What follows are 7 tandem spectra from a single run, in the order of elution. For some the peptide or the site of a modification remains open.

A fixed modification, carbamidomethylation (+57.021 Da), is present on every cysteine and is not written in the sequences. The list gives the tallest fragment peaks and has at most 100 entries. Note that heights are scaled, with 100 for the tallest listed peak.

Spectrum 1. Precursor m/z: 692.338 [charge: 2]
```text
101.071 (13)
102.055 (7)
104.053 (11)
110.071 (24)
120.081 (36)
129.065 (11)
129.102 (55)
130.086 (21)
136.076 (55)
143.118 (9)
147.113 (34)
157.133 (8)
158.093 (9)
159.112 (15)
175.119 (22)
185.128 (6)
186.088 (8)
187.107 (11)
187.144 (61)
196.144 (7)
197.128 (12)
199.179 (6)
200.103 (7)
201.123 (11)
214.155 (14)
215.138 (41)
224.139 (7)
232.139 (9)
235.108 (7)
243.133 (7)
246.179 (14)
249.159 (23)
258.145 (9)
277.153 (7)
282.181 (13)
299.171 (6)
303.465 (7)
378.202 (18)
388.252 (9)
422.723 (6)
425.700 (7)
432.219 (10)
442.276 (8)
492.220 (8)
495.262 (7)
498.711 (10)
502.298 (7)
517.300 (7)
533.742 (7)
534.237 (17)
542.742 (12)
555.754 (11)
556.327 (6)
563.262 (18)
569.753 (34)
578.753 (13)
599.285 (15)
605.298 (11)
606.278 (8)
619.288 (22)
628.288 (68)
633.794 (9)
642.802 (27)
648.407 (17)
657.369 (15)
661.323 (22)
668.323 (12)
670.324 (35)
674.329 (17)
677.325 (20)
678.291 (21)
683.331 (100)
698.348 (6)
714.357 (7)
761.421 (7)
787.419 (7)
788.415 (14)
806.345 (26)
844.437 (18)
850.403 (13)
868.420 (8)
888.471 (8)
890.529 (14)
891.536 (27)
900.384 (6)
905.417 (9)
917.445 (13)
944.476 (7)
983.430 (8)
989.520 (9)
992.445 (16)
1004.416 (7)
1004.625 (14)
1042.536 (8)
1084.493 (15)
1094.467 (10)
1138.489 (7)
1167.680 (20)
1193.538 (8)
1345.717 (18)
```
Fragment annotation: 147.113 = y1, 246.179 = y2, 388.252 = y4, 668.323 = y6, 983.430 = y9, 492.220 = y9²⁺, 1084.493 = y10, 542.742 = y10²⁺, 599.285 = y11²⁺, 642.802 = y12²⁺, 187.107 = b2, 1138.489 = b11, 129.102 = y1-H2O, 130.086 = y1-NH3, 850.403 = y8-H2O, 425.700 = y8-H2O²⁺, 533.742 = y10-H2O²⁺, 534.237 = y10-NH3²⁺, 633.794 = y12-H2O²⁺, 282.181 = b3-H2O, 159.112 = a2, 683.331 = precursor-H2O²⁺, 102.055 = imm(E)
Candidates:
* VSITDEAIEAAVK + a calcium ion in place of two protons (+37.947 Da) (site open)	highly likely, 90%
Organism: Bacillus atrophaeus

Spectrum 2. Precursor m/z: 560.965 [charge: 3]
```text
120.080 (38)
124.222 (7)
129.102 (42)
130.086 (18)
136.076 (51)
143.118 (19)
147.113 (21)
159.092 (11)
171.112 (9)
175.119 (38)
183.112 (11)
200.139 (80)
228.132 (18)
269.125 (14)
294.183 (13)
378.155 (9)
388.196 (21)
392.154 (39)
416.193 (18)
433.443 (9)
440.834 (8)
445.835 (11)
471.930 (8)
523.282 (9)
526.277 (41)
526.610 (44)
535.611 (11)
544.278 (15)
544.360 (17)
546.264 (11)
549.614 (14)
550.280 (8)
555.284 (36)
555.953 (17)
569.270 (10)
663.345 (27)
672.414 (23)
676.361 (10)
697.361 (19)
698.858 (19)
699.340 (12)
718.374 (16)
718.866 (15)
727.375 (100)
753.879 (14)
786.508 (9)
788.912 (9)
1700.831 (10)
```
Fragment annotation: 175.119 = y1, 544.360 = y4, 672.414 = y5, 663.345 = y10²⁺, 698.858 = y11²⁺, 727.375 = y12²⁺, 228.132 = b2, 753.879 = b13²⁺, 718.374 = y12-H2O²⁺, 718.866 = y12-NH3²⁺, 200.139 = a2, 555.284 = precursor-NH3³⁺, 143.118 = internal LG-CO, 171.112 = internal LG, 136.076 = imm(Y)
Candidates:
* NLGAPYELLQQIKR + a potassium ion in place of a proton (+37.956 Da) (site open)	about even, 40%
* something else	about even, 60%

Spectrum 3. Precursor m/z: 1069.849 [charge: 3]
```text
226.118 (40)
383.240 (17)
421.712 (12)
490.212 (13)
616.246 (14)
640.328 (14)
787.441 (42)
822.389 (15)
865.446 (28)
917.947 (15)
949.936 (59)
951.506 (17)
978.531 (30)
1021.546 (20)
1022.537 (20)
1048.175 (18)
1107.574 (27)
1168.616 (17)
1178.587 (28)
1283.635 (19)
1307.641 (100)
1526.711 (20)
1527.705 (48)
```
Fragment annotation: 383.240 = y3, 787.441 = y6, 1021.546 = y8, 1168.616 = y9, 1283.635 = y10, 1526.711 = y13, 949.936 = y16²⁺, 865.446 = b8, 978.531 = b9, 1107.574 = b10, 1178.587 = b11, 1307.641 = b12, 226.118 = internal PQ, 1527.705 = y13 M+1
Candidates:
* ITEGVEHVIEAEPQM(+15.99)GGEDFAYYLQHVK picked at isotope +2	highly likely, 90%
Theoretical neutral mass: 3204.5074 Da | Explained intensity: 78% | Organism: Bacillus atrophaeus

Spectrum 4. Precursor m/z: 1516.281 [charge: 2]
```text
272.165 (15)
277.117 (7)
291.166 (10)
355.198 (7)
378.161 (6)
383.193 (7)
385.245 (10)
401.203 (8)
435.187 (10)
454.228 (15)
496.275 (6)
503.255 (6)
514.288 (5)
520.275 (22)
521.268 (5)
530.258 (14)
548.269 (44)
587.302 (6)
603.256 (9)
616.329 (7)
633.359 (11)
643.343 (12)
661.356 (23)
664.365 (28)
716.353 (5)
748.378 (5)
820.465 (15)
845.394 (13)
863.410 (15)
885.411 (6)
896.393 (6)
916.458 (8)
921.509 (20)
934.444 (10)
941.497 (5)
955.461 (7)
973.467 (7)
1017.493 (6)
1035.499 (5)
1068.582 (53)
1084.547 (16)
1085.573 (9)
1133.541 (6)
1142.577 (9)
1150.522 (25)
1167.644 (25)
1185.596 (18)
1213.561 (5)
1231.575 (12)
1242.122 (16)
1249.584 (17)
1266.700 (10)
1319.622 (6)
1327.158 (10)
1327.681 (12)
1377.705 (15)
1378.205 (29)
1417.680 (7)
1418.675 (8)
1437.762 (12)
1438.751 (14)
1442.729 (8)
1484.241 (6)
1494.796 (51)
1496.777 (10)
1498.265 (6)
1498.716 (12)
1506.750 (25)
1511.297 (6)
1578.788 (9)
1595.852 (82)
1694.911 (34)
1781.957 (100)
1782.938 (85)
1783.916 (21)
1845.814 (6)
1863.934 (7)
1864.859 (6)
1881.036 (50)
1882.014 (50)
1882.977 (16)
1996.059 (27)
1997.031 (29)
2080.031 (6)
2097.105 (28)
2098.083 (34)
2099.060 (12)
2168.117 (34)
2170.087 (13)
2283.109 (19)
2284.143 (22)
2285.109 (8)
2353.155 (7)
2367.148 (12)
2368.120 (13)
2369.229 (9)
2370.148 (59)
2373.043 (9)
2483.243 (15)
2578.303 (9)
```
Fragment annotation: 291.166 = y3, 454.228 = y4, 664.365 = y6, 820.465 = y7, 921.509 = y8, 1068.582 = y9, 1167.644 = y10, 1266.700 = y11, 1437.762 = y13, 1494.796 = y14, 1595.852 = y15, 1694.911 = y16, 1781.957 = y17, 1881.036 = y18, 1996.059 = y19, 2097.105 = y20, 2168.117 = y21, 2370.148 = y23, 1185.596 = y23²⁺, 2483.243 = y24, 1242.122 = y24²⁺, 1377.705 = y27²⁺, 277.117 = b2, 378.161 = b3, 435.187 = b4, 548.269 = b5, 661.356 = b6, 748.378 = b7, 863.410 = b8, 934.444 = b9, 1035.499 = b10, 1150.522 = b11, 1249.584 = b12, 1863.934 = b19, 2367.148 = b23, 1442.729 = b28²⁺, 2080.031 = y20-NH3, 2353.155 = y23-NH3, 2578.303 = y25-H2O, 530.258 = b5-H2O, 643.343 = b6-H2O, 845.394 = b8-H2O, 916.458 = b9-H2O, 1017.493 = b10-H2O, 1231.575 = b12-H2O, 1417.680 = b14-H2O, 520.275 = a5, 633.359 = a6, 1506.750 = precursor-H2O²⁺, 385.245 = internal TGLI, 401.203 = internal ETGL, 1378.205 = y27²⁺ M+1, 1418.675 = b14-H2O M+1
Candidates:
* FETGLISDATDVSVTGGNVVFTRPIYSGK picked at isotope +1	almost certain, 99%
Theoretical neutral mass: 3029.5346 Da | Explained intensity: 65% | Organism: Bacillus atrophaeus

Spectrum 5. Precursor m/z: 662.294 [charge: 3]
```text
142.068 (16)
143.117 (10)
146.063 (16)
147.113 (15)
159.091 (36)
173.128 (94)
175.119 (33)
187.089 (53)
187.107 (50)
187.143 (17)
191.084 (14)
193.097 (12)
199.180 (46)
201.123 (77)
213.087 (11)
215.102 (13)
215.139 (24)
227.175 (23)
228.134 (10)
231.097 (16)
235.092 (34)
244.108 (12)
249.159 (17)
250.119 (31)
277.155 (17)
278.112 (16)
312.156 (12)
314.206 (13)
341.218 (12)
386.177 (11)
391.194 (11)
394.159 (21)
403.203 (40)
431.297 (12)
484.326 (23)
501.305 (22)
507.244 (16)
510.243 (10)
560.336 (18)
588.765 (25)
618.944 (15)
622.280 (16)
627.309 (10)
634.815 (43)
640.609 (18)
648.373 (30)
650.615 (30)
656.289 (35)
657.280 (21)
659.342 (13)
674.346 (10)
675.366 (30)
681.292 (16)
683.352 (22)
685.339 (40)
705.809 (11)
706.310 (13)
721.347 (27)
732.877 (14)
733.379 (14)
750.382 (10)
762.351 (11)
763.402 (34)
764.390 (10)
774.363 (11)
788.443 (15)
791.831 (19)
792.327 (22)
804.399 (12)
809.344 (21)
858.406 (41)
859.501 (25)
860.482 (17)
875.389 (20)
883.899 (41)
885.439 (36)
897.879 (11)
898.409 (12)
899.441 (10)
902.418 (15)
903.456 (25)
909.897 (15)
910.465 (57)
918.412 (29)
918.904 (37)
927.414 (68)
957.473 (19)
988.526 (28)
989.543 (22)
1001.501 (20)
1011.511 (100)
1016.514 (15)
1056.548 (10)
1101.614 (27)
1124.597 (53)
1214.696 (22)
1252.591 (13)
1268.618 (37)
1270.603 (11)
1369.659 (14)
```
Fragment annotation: 175.119 = y1, 403.203 = y3, 681.292 = y5, 809.344 = y6, 705.809 = y11²⁺, 762.351 = y12²⁺, 883.899 = y14²⁺, 927.414 = y15²⁺, 588.765 = b10²⁺, 791.831 = b13²⁺, 386.177 = y3-NH3, 792.327 = y6-NH3, 875.389 = y14-NH3²⁺, 918.412 = y15-H2O²⁺, 918.904 = y15-NH3²⁺, 191.084 = a2, 656.289 = precursor-H2O³⁺, 159.091 = imm(W), 706.310 = y11²⁺ M+1
Candidates:
* MSGWLAHILEQYDNNR with a calcium ion in place of two protons (+37.947 Da); the site is not settled	highly likely, 90%
Organism: Bacillus atrophaeus

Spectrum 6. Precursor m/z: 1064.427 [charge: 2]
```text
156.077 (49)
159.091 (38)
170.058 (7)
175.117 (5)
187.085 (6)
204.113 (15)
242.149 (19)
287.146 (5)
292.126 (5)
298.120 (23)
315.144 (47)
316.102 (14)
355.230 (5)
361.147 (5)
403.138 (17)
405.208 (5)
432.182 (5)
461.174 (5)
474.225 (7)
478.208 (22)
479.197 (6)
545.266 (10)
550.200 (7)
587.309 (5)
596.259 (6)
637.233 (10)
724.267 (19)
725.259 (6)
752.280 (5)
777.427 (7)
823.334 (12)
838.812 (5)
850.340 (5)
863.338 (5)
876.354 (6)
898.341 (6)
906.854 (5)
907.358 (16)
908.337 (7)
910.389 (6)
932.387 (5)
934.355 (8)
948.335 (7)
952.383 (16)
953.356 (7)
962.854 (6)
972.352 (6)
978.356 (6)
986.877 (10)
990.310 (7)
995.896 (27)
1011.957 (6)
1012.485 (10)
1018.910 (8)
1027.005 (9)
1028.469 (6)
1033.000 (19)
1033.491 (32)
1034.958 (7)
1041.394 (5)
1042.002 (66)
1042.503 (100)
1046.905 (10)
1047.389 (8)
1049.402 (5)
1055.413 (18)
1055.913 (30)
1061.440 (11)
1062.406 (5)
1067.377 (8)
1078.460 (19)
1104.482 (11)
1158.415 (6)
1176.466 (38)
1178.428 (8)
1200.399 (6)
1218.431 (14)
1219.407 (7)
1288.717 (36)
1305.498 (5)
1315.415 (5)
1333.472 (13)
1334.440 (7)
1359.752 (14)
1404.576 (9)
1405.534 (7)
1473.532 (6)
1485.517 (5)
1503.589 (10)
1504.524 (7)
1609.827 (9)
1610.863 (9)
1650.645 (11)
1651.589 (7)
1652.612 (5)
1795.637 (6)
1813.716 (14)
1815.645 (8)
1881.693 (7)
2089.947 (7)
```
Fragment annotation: 156.077 = y1, 316.102 = y2, 403.138 = y3, 550.200 = y4, 637.233 = y5, 724.267 = y6, 823.334 = y7, 952.383 = y8, 1218.431 = y10, 1333.472 = y11, 1503.589 = y13, 752.280 = y13²⁺, 1650.645 = y14, 1813.716 = y15, 907.358 = y15²⁺, 315.144 = b2, 478.208 = b3, 1176.466 = b9, 1305.498 = b10, 1404.576 = b11, 934.355 = y8-H2O, 898.341 = y15-H2O²⁺, 962.854 = y16-NH3²⁺, 298.120 = b2-NH3, 461.174 = b3-NH3, 287.146 = a2, 1055.413 = precursor-H2O²⁺, 1055.913 = precursor-NH3²⁺, 159.091 = imm(W)
Candidates:
* WQYFGIDLDEVSSFSCH + a calcium ion in place of two protons (+37.947 Da) (site open)	highly likely, 90%
Organism: Bacillus atrophaeus

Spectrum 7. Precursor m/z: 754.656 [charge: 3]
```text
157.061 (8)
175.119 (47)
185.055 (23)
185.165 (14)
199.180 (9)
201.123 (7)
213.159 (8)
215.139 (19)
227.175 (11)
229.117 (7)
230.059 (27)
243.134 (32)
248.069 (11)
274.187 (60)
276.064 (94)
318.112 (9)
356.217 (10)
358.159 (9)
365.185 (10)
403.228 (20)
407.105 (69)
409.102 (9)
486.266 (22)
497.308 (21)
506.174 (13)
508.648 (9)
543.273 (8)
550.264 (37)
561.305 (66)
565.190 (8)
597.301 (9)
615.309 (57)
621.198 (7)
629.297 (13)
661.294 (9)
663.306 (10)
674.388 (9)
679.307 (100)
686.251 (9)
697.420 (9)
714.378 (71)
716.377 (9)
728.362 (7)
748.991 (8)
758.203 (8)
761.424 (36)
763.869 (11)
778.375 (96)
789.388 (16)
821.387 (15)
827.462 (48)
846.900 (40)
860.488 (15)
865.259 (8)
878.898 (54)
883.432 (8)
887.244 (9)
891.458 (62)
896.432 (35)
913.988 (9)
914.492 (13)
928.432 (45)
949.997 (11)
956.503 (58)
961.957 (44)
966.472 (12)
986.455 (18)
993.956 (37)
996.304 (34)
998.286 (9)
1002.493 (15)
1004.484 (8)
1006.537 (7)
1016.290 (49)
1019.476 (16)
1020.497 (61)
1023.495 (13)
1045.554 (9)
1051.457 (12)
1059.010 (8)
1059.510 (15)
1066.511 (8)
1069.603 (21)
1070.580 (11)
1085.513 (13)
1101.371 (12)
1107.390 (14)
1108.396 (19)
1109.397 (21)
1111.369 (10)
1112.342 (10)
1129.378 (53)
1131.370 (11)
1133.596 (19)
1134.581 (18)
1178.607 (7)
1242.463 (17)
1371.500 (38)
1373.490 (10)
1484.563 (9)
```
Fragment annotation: 175.119 = y1, 274.187 = y2, 403.228 = y3, 550.264 = y4, 679.307 = y5, 778.375 = y6, 891.458 = y7, 1020.497 = y8, 1133.596 = y9, 763.869 = y12²⁺, 821.387 = y13²⁺, 878.898 = y14²⁺, 928.432 = y15²⁺, 993.956 = y16²⁺, 1051.457 = y17²⁺, 276.064 = b2, 407.105 = b3, 506.174 = b4, 621.198 = b5, 887.244 = b7, 1016.290 = b8, 1129.378 = b9, 1242.463 = b10, 1371.500 = b11, 486.266 = y4-CH4SO, 615.309 = y5-CH4SO, 661.294 = y5-H2O, 714.378 = y6-CH4SO, 827.462 = y7-CH4SO, 956.503 = y8-CH4SO, 1002.493 = y8-H2O, 789.388 = y13-CH4SO²⁺, 846.900 = y14-CH4SO²⁺, 896.432 = y15-CH4SO²⁺, 961.957 = y16-CH4SO²⁺, 998.286 = b8-H2O, 1111.369 = b9-H2O, 248.069 = a2, 748.991 = precursor-NH3³⁺, 185.165 = internal LV-CO, 199.180 = internal LL-CO, 201.123 = internal VE-CO, 213.159 = internal LV, 215.139 = internal EL-CO, 227.175 = internal LL, 229.117 = internal VE, 243.134 = internal EL, 356.217 = internal ELL
Candidates:
* CDMVDDEELLELVEM(+15.99)EVR, carrying a sodium ion in place of a proton (+21.982 Da) at an undetermined site	highly likely, 90%
Organism: Bacillus atrophaeus

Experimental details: The analysed material came from Bacillus atrophaeus ATCC 9372. Conditions of this sample: strain: ATCC 9372; material: spores; extract: SDS-PAGE single band, trypsin digest. Digest: trypsin. Source instrument: Q Exactive HF.